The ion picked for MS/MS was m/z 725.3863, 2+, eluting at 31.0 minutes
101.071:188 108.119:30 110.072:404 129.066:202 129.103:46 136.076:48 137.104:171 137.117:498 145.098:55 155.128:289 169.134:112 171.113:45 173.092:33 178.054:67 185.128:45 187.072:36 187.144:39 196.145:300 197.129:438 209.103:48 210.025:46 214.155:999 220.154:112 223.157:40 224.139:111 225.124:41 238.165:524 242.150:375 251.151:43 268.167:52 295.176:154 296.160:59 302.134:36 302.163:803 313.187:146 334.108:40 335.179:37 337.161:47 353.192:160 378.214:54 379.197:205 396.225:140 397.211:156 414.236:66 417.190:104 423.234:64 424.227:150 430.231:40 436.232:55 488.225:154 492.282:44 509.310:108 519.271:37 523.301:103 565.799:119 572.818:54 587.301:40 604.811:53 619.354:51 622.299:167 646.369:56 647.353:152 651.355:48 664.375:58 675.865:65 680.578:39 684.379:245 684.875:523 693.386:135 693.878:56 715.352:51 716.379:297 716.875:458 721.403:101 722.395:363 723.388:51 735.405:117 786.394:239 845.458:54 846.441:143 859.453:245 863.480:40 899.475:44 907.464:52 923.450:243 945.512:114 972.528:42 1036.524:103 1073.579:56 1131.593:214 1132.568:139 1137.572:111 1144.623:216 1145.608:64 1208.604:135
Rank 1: QIATLHAQVADM(ox)K(+8)
Est. probability: 99%
Alternative assignments: -
Molecular formula: C55[13C]6H104N16[15N]2O20S
Calculated mass: 1448.7537 Da
Precursor error: +3.0 ppm
Bonds covered: 11 of 12
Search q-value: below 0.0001
Protein match: Myosin-9 (MYH9, P35579)
Measured neutral mass: 1448.758 Da
Order not fixed by the main ion series: Q1-I2
Identified fragments:
ion	m/z
a1	101.071
Imm-H	110.072
y1-H2O	137.117
int. AT-CO	145.098
y1	155.128
int. VA	171.113
int. AT	173.092
int. IA	185.128
int. AD	187.072
int. HA	209.103
a2	214.155
int. LH-CO	223.157
b2-H2O	224.139
b2-NH3	225.124
y2-CH4SO	238.165
b2	242.150
int. LH	251.151
b3-H2O	295.176
b3-NH3	296.160
y2	302.163
b3	313.187
int. ADM(ox)	334.108
int. HAQ	337.161
y3-CH4SO	353.192
b4-H2O	396.225
b4-NH3	397.211
b4	414.236
y3	417.190
b8-H2O(2+)	423.234
y4-CH4SO	424.227
int. HAQV	436.232
y4	488.225
b5-H2O	509.310
y5-CH4SO	523.301
b11-H2O(2+)	565.799
y11-CH4SO(2+)	572.818
y5	587.301
y11(2+)	604.811
b6-H2O	646.369
b6-NH3	647.353
y6-CH4SO	651.355
b6	664.375
parent-CH4SO(2+)	693.386
y6	715.352
parent-H2O(2+)	716.379
parent-NH3(2+)	716.875
y7-CH4SO	722.395
b7	735.405
y7	786.394
b8-H2O	845.458
b8-NH3	846.441
y8-CH4SO	859.453
b8	863.480
y8	923.450
b9-NH3	945.512
y9	1036.524
y10-CH4SO	1073.579
b11-NH3	1131.593
y10	1137.572
y11-CH4SO	1144.623
y11	1208.604

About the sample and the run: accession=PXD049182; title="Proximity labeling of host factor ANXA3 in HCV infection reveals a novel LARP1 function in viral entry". SILAC-labeled Huh7.5 cells, biotin labeling, streptavidin pull-down of mixed light/heavy lysates, SDS-PAGE and in-gel trypsin digestion; nanoAcquity C18 60 min gradient, Q Exactive DDA top15 HCD. The sample: organism: Homo sapiens; hepatitis C virus; strain: Huh7.5; material: cell lysate streptavidin pull-down; extract: biotinylated proteins, streptavidin enrichment, in-gel trypsin digest. Digestion of the proteins employed trypsin. MS/MS on Q Exactive, fragmentation by HCD.